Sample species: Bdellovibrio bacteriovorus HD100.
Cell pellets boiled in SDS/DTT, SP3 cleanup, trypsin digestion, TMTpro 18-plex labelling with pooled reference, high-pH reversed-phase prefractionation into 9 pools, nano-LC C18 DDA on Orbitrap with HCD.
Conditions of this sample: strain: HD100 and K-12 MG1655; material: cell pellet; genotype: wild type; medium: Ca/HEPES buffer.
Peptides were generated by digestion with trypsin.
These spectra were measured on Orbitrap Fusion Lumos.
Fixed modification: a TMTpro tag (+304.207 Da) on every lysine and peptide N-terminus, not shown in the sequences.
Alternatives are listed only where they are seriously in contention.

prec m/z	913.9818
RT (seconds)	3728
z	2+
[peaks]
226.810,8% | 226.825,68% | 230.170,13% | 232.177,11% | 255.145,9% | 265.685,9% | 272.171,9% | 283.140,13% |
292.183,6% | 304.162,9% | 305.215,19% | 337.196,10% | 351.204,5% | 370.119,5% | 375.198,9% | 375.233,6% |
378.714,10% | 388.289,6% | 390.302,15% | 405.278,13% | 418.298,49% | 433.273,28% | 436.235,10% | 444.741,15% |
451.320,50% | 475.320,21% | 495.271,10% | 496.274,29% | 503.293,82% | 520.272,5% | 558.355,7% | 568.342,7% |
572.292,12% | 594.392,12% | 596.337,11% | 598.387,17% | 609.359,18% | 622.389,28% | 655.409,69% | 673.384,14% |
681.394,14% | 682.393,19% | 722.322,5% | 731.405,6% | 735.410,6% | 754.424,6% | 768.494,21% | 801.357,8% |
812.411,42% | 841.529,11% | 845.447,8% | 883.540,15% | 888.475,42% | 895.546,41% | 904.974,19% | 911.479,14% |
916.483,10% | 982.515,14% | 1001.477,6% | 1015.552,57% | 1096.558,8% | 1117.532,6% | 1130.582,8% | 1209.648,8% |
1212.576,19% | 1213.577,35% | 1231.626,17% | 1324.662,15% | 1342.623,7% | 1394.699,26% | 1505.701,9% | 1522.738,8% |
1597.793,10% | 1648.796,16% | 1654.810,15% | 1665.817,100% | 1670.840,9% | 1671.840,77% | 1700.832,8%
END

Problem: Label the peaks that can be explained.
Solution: y3 +ISR = 375.233; y4 +Q = 503.293; y6 +LD = 731.405; y7 +N = 845.447; y8 +A = 916.483; y9 +V = 1015.552; y10 +D = 1130.582; y11 +T = 1231.626; y12 +Y = 1394.699; b1 +Q = 433.273; b2 +Y = 596.337; b4 +TD = 812.411; b5 +V = 911.479; b6 +A = 982.515; b7 +N = 1096.558; b8 +L = 1209.648; b9 +D = 1324.662; a1 = 405.278; a2 = 568.342; parent-H2O 2+ = 904.974; cleaved tag = 305.215

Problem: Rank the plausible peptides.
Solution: QYTDVANLDQISR (prob. 99%)

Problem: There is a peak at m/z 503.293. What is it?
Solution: The signal at m/z 503.293 corresponds to y4, namely the last 4 residues (QISR), charge 1+.

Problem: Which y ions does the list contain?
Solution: y3, y4, y6, y7, y8, y9, y10, y11 and y12.

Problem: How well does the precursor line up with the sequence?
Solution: With a calculated m/z of 913.9820, the error comes to -0.2 ppm.

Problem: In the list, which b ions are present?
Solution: b1, b2, b4, b5, b6, b7, b8 and b9.